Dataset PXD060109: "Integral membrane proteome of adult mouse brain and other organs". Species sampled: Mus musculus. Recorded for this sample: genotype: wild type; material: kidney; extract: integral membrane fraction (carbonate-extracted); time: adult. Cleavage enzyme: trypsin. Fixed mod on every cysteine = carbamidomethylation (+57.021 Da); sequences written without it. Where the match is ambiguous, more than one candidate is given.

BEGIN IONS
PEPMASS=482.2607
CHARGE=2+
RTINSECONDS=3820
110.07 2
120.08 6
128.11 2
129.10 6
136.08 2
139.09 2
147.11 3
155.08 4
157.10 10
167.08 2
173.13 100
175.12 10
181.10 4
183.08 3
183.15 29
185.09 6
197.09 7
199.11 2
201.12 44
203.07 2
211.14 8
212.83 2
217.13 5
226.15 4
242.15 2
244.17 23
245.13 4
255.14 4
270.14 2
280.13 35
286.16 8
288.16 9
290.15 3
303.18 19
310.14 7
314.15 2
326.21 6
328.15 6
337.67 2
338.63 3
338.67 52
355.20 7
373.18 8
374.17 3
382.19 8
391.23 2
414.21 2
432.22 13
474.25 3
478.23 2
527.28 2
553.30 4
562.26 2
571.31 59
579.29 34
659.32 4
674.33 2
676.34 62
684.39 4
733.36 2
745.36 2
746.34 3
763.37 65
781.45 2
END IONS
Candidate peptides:
#1 [-17.0265]-QAPLPTEPK (confidence 0.99)
Calculated monoisotopic mass: 962.5073 Da
Intensity explained: 24%
Bond coverage: 6 of 8
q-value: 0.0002
Precursor neutral mass: 962.507 Da
Marked peaks: {"y1-H2O": 129.10, "y1": 147.11, "a2": 155.08, "b2": 183.08, "y2-H2O": 226.15, "y2": 244.17, "b3": 280.13, "y5(2+)": 286.16, "int(PTE-H2O)": 310.14, "int(PTE)": 328.15, "y3-H2O": 355.20, "y7(2+)": 391.23, "y4": 474.25, "y5-H2O": 553.30, "y5": 571.31, "y6": 684.39, "y7": 781.45}